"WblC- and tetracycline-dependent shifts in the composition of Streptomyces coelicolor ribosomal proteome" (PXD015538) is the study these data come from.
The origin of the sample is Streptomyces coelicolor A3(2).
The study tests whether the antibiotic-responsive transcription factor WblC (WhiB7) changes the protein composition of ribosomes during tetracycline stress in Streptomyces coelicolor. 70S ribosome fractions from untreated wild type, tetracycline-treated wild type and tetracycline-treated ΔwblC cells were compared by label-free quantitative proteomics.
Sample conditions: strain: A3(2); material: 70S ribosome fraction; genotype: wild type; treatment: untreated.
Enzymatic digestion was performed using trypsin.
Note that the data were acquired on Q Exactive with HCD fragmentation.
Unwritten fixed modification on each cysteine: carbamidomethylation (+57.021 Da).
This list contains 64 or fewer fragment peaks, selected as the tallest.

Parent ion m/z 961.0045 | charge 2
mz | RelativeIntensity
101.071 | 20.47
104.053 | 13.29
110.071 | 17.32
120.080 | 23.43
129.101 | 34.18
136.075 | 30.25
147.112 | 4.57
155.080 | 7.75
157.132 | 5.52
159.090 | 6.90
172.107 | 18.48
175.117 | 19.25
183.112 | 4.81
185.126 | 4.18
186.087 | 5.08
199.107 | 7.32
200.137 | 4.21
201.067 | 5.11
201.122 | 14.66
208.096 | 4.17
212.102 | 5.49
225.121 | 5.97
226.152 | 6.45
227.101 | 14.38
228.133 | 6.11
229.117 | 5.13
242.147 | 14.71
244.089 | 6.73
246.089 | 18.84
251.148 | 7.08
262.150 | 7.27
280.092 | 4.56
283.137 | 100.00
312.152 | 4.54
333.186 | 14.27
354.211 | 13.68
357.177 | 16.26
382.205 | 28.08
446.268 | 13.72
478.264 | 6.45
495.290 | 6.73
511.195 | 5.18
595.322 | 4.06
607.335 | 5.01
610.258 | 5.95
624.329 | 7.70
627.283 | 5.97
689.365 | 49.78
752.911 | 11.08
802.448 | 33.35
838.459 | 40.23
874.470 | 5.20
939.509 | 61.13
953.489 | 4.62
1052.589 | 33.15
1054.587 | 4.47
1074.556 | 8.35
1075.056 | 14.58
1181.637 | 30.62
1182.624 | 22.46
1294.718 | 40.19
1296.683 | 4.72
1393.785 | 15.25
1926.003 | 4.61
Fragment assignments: 175.117: y1, 262.150: y2, 333.186: y3, 446.268: y4, 689.365: y6, 802.448: y7, 939.509: y8, 1052.589: y9, 1181.637: y10, 1294.718: y11, 1393.785: y12, 838.459: y15^2+, 246.089: b2, 627.283: b6, 752.911: y13-17^2+, 511.195: b5-17, 610.258: b6-17, 155.080: int PG, 157.132: int LA-28, 185.126: int LA, 186.087: int GQ, 200.137: int QV-28, 212.102: int NP, 228.133: int QV, 251.148: int IH, 283.137: int PGQ, 382.205: int PGQV, 495.290: int PGQVL, 624.329: int PGQVLE, 101.071: imm Q, 104.053: imm M, 110.071: imm H, 159.090: imm W
Assignment: MNPGQVLEIHLGWLASR 99%
Modified residues: none; Elemental formula: C86H137N25O23S; Backbone bonds with an ion: 12 of 16; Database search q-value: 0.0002; Protein: DNA-directed RNA polymerase subunit beta (rpoB, Q9L0L0); Residues: 912-928; Organism: Streptomyces coelicolor